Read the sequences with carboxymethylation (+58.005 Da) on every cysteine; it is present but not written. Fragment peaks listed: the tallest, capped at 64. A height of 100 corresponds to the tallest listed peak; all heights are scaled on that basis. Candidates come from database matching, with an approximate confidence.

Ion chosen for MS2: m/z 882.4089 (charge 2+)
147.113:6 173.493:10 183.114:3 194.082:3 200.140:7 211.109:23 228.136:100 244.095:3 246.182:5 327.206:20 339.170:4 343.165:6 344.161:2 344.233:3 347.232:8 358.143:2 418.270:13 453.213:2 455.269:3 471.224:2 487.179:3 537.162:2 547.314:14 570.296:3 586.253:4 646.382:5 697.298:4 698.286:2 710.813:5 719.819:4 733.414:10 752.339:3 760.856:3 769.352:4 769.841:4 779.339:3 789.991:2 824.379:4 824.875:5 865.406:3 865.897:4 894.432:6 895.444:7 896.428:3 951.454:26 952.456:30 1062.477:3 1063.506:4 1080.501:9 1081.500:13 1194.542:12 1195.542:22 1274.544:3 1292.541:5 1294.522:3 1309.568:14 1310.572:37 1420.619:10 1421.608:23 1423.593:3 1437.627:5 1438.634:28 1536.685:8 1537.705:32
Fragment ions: 147.11 = y1 | 246.18 = y2 | 347.23 = y3 | 418.27 = y4 | 547.31 = y5 | 646.38 = y6 | 733.41 = y7 | 894.43 = y8 | 951.45 = y9 | 1080.50 = y10 | 1194.54 = y11 | 1309.57 = y12 | 1437.63 = y13 | 1536.69 = y14 | 228.14 = b2 | 327.21 = b3 | 455.27 = b4 | 570.30 = b5 | 1062.48 = y10-H2O | 1292.54 = y12-NH3 | 211.11 = b2-NH3 | 200.14 = a2 | 244.10 = internal QD | 343.17 = internal VQD | 471.22 = internal QVQD | 487.18 = internal QDNE | 952.46 = y9 isotope
Candidates:
* VQVQDNEGCSVEATVK | 99%
Theoretical neutral mass: 1762.8043 Da | Precursor error: -0.6 ppm | Intensity explained: 56% | Backbone bonds with an ion: 14 of 15 | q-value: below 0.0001 | Observed mass: 1762.803 Da

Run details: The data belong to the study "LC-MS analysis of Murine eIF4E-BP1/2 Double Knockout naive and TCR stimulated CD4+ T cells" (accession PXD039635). Species of origin: Mus musculus. Experimental condition: material: CD4+ T cells. Proteolytic enzyme: trypsin. What were the spectra measured on? Orbitrap Fusion.